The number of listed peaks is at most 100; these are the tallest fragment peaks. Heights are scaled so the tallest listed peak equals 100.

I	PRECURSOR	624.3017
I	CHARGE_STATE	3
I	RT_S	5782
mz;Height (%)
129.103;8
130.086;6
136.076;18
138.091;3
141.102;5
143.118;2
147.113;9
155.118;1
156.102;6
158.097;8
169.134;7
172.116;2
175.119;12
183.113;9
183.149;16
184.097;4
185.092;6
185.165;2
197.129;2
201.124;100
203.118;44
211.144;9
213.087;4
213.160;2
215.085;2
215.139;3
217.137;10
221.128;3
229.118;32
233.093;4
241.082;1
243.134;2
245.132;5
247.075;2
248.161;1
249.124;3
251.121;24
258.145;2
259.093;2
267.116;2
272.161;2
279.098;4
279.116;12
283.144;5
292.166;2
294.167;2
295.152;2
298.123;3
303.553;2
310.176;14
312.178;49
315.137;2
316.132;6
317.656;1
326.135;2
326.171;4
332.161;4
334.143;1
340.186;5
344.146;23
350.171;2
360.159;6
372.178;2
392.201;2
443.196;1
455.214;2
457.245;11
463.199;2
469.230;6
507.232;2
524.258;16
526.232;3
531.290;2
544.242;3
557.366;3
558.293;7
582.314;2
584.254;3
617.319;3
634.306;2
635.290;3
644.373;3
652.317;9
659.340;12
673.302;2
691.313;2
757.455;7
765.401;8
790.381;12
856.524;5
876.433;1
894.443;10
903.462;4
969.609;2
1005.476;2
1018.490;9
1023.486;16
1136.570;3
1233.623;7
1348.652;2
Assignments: 175.119 [y1], 251.121 [a2], 279.116 [b2], 294.167 [y2-H2O], 295.152 [y2-NH3], 312.178 [y2], 317.656 [y5-H2O(2+)], 326.171 [int. DPI], 340.186 [int. PIE], 360.159 [int. LMD], 372.178 [int. IEE], 392.201 [b3], 455.214 [int. DPIE], 469.230 [int. PIEE], 507.232 [y4-NH3], 524.258 [y4], 582.314 [int. PIEEI], 617.319 [y10(2+)], 634.306 [y5-H2O], 635.290 [y5-NH3], 652.317 [y5], 765.401 [y6], 876.433 [y7-H2O], 894.443 [y7], 1005.476 [y8-H2O], 1023.486 [y8], 1136.570 [y9], 1233.623 [y10], 1348.652 [y11]
Candidates, best first:
1. FMLMDPIEEIQPDHR (very high, 99%)
Modifications: none | Molecular formula: C82H127N21O25S2 | Mass error: +4.2 ppm | Matched intensity: 29% | Bond coverage: 12 of 14 | Stretches of unproven order: F1-M2, P12-D13

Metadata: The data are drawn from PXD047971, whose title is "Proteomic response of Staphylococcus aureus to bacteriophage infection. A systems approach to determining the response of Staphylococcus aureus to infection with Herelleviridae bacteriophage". Organism(s): Staphylococcus aureus. Experimental condition: strain: SA191REV (sequence type 239); material: cells; medium: LB. The protease used was trypsin. Instrument = Q Exactive HF.